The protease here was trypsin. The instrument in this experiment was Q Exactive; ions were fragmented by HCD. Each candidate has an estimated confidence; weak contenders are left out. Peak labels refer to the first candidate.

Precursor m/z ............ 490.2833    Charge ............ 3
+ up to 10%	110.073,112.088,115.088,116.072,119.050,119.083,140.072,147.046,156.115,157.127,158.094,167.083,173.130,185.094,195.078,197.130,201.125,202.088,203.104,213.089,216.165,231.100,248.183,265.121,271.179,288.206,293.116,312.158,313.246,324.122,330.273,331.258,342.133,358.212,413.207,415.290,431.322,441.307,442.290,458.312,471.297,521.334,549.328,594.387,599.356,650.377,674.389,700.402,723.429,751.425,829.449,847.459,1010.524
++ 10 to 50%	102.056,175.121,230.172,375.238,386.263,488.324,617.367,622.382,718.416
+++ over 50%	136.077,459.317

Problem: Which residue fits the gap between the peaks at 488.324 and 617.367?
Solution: The spacing comes out at 129.043. That corresponds to glutamate (E), residue mass 129.043.

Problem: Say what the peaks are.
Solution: 175.121 -> y1 +R, 288.206 -> y2 +L, 375.238 -> y3 +S, 488.324 -> y4 +L, 617.367 -> y5 +E, 718.416 -> y6 +T, 847.459 -> y7 +E, 1010.524 -> y8 +Y, 459.317 -> b2 +TK(tmt), 622.382 -> b3 +Y, 751.425 -> b4 +E, 158.094 -> y1-NH3, 271.179 -> y2-NH3, 358.212 -> y3-NH3, 471.297 -> y4-NH3, 599.356 -> y5-H2O, 700.402 -> y6-H2O, 829.449 -> y7-H2O, 441.307 -> b2-H2O, 442.290 -> b2-NH3, 431.322 -> a2, 594.387 -> a3, 723.429 -> a4, 173.130 -> internal LS-CO, 201.125 -> internal LS, 203.104 -> internal ET-CO, 213.089 -> internal ET-H2O, 231.100 -> internal ET, 265.121 -> internal YE-CO, 293.116 -> internal YE, 521.334 -> internal K(tmt)Y, 650.377 -> internal K(tmt)YE, 102.056 -> imm. E, 112.088 -> imm. R-NH3, 136.077 -> imm. Y, 230.172 -> cleaved tag

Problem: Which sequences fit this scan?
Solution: TK(tmt)YETELSLR
Reliability: 99%
Runners-up: none in contention

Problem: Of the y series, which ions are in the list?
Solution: y1, y2, y3, y4, y5, y6, y7 and y8.

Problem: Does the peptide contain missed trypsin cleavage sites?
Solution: The sequence shows 1: after K2.

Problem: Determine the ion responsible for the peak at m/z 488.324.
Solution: The peak at m/z 488.324 is y4: the last 4 residues (LSLR), charge 1+.

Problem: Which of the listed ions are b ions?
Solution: b2, b3 and b4.